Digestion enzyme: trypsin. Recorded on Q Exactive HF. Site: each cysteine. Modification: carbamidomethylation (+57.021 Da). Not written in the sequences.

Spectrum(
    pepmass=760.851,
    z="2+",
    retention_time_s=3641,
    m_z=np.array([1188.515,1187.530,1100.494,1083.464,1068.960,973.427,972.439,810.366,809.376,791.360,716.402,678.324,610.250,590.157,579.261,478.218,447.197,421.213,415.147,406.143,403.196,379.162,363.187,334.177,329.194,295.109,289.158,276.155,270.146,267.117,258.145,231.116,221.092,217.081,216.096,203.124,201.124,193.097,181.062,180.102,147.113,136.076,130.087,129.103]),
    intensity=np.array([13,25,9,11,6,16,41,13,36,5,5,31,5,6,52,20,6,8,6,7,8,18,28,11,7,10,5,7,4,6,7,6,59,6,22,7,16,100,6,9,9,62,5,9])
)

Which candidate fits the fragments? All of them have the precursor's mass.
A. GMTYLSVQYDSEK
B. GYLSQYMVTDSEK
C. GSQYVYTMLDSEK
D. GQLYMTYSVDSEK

B, peptide GYLSQYMVTDSEK. b and y ions matched: 4 for A, 13 for B, 4 for C and 4 for D.

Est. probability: 0.99
Peak assignments:
mz,ion
147.113,y1
276.155,y2
363.187,y3
478.218,y4
579.261,y5
678.324,y6
809.376,y7
972.439,y8
1100.494,y9
1187.530,y10
221.092,b2
334.177,b3
421.213,b4
129.103,y1-H2O
130.087,y1-NH3
258.145,y2-H2O
791.360,y7-H2O
1083.464,y9-NH3
403.196,b4-H2O
193.097,a2
201.124,LS internal
216.096,SQ internal
217.081,TD internal
231.116,MV internal
267.117,YM-CO internal
295.109,YM internal
379.162,SQY internal
136.076,Imm-Y